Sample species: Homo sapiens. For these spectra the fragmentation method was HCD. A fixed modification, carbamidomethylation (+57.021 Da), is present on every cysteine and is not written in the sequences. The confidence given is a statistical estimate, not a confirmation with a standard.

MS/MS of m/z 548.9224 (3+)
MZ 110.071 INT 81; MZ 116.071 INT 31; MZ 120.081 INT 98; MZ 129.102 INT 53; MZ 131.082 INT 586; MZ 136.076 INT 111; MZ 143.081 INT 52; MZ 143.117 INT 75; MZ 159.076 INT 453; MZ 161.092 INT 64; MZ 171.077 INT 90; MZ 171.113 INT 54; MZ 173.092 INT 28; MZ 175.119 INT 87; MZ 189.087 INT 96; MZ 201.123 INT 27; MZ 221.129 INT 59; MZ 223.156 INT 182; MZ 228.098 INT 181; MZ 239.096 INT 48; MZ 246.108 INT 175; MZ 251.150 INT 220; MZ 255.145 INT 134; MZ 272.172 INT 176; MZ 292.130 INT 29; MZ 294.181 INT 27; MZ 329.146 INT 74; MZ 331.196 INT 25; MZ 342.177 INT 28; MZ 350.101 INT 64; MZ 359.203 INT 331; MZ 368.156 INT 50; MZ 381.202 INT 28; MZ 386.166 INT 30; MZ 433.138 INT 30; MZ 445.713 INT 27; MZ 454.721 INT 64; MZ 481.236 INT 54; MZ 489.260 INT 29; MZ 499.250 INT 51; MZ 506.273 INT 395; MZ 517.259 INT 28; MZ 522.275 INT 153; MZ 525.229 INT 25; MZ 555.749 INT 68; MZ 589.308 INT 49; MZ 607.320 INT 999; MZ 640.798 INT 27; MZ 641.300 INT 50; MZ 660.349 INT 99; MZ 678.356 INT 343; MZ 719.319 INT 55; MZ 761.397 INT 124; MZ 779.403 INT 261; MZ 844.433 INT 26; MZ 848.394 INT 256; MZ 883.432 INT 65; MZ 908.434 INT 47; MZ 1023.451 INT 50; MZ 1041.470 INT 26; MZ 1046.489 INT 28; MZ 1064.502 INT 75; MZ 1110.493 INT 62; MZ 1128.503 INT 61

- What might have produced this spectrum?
  #1 SASTGLSDM[Oxidation]TATFSPR, 0.99

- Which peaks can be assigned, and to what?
  120.081 = F immonium, 131.082 = a2, 143.117 = int. GL-CO, 159.076 = b2, 161.092 = int. ST-CO, 171.077 = int. ST-H2O, 171.113 = int. GL, 173.092 = int. TA, 175.119 = y1, 189.087 = int. ST, 201.123 = int. LS, 228.098 = b3-H2O, 246.108 = b3, 255.145 = y2-NH3, 272.172 = y2, 329.146 = b4-H2O, 342.177 = y3-NH3, 350.101 = int. SDM[Oxidation], 359.203 = y3, 381.202 = y7-H2O++, 386.166 = b5-H2O, 454.721 = y8-H2O++, 499.250 = b6-H2O, 506.273 = y4, 517.259 = b6, 555.749 = y10-H2O++, 589.308 = y5-H2O, 607.320 = y5, 640.798 = y12-H2O++, 660.349 = y6-H2O, 678.356 = y6, 719.319 = b8, 761.397 = y7-H2O, 779.403 = y7, 908.434 = y8-H2O, 1023.451 = y9-H2O, 1041.470 = y9, 1064.502 = y10-CH4SO, 1110.493 = y10-H2O, 1128.503 = y10

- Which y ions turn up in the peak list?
  y1, y2, y3, y4, y5, y6, y7, y9 and y10.